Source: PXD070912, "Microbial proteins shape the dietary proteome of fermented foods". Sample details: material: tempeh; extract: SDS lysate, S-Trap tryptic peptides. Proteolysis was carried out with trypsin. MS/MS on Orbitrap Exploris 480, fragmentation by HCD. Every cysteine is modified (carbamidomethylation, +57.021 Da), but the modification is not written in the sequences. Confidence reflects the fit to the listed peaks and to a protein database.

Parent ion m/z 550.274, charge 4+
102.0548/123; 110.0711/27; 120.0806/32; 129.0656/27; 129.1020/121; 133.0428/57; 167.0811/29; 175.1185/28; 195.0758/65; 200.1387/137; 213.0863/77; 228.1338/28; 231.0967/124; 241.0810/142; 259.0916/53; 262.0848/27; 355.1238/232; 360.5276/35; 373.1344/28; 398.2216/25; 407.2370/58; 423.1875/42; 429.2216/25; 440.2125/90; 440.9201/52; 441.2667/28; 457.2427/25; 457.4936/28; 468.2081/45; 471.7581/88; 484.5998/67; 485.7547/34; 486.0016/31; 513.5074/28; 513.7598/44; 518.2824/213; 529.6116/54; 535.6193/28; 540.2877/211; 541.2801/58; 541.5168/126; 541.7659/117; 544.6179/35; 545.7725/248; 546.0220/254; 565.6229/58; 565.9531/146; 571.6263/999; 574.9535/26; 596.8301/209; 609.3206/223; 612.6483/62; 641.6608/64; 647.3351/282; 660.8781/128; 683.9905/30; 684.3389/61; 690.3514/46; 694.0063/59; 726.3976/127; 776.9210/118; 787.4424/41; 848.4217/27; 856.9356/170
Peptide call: EENICTMKLHENIARPSR
Confidence: firm, 99%
Could also be: none found
Modified residues: only the fixed ones
Calculated monoisotopic mass: 2197.0732 Da
Backbone bonds with an ion: 12 of 17
Specificity: one end was not made by the enzyme
Order not shown by the fragments: N12-S17
Peak labels: {"a1+": 102.0548, "immonium H": 110.0711, "immonium C(cam)": 133.0428, "y1+": 175.1185, "NI-CO internal": 200.1387, "NI internal": 228.1338, "a2+": 231.0967, "b2-H2O+": 241.0810, "b2+": 259.0916, "CT internal": 262.0848, "b3-H2O+": 355.1238, "y9+++": 360.5276, "b3+": 373.1344, "y10+++": 398.2216, "y7++": 407.2370, "y11+++": 440.9201, "y15++++": 457.2427, "y15++++ isotope": 457.4936, "b4-H2O+": 468.2081, "y8++": 471.7581, "y12+++": 484.5998, "y16++++": 485.7547, "y16++++ isotope": 486.0016, "y13+++": 518.2824, "y9++": 540.2877, "precursor-H2O++++": 545.7725, "precursor-NH3++++": 546.0220, "y14+++": 571.6263, "y10++": 596.8301, "y15+++": 609.3206, "y16+++": 647.3351, "y11++": 660.8781, "y17+++": 690.3514, "y12++": 726.3976, "y13++": 776.9210, "y14-NH3++": 848.4217, "y14++": 856.9356}